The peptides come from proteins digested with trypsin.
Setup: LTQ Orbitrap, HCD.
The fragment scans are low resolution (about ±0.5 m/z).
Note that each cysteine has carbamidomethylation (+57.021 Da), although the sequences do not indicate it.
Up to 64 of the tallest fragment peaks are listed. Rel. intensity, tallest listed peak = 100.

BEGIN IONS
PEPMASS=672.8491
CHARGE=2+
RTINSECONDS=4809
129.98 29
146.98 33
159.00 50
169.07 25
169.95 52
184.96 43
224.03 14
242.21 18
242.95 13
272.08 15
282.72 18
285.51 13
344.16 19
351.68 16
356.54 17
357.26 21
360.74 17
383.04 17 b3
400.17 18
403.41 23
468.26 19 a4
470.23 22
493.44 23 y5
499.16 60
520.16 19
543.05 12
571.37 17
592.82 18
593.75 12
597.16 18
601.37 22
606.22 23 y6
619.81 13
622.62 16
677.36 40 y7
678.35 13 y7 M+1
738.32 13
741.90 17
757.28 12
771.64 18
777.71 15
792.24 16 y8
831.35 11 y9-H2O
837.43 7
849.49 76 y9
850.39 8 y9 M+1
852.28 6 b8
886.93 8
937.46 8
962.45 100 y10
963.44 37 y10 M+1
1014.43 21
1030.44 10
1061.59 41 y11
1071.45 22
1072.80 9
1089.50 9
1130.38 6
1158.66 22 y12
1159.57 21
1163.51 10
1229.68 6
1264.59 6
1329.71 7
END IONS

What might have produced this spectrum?
1. WPVLGDALGSSSR 0.99

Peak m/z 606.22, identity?
m/z: 606.22 | Ion: y6 | Description: the last 6 residues (LGSSSR), charge 1+